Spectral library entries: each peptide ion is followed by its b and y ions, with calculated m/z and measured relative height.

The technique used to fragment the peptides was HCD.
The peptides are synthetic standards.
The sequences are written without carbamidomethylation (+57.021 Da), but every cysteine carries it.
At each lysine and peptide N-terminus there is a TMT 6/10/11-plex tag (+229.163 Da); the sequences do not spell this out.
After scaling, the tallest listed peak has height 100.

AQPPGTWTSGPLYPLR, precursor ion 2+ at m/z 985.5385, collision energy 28
175.119=5 = y1; 301.207=25 = b1; 385.256=10 = y3; 429.266=100 = b2; 526.319=6 = b3
548.319=3 = y4; 680.393=1 = b5; 722.883=3 = y13^2; 758.456=2 = y6; 771.409=43 = y14^2
781.441=2 = b6; 815.477=3 = y7; 835.438=2 = y15^2; 902.509=2 = y8; 967.520=3 = b7
1003.557=3 = y9; 1068.568=1 = b8; 1155.600=1 = b9; 1189.636=2 = y10; 1347.706=1 = y12
1444.758=3 = y13; 1541.811=16 = y14

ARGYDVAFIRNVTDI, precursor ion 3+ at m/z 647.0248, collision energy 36
132.102=5 = y1; 229.158=4 = b2^2; 247.129=7 = y2; 257.669=1 = b3^2; 301.207=1 = b1
396.714=100 = b5^2; 446.248=7 = b6^2; 481.766=11 = b7^2; 555.301=13 = b8^2; 611.843=7 = b9^2
689.893=1 = b10^2; 717.389=3 = y6; 746.915=3 = b11^2; 792.420=4 = b5; 796.449=1 = b12^2
830.473=3 = y7; 846.973=2 = b13^2; 891.489=5 = b6; 904.486=6 = b14^2; 962.526=1 = b7
977.541=4 = y8; 1048.579=5 = y9; 1147.647=11 = y10

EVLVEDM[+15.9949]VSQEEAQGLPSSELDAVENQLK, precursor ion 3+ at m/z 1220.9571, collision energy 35
359.213=20 = b1; 376.276=100 = y1; 458.281=40 = b2; 489.360=60 = y2; 571.365=60 = b3
617.418=20 = y3; 670.434=80 = b4; 731.461=60 = y4; 860.504=100 = y5; 914.503=80 = b6
959.572=40 = y6; 1030.609=60 = y7; 1061.539=60 = b7; 1145.636=40 = y8; 1160.607=80 = b8
1247.639=40 = b9; 1258.720=20 = y9; 1658.880=100 = y13

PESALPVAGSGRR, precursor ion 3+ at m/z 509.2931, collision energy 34
175.119=30 = y1; 238.140=3 = y4^2; 266.651=4 = y5^2; 302.170=13 = y6^2; 351.704=2 = y7^2
388.242=3 = y3; 400.230=79 = y8^2; 456.266=8 = b2; 456.772=4 = y9^2; 475.274=6 = y4
492.291=3 = y10^2; 532.295=28 = y5; 535.807=13 = y11^2; 543.298=18 = b3; 600.328=3 = y12^2
603.332=36 = y6; 614.335=92 = b4; 676.380=18 = b12^2; 702.401=10 = y7; 727.419=100 = b5
799.453=19 = y8; 923.540=4 = b7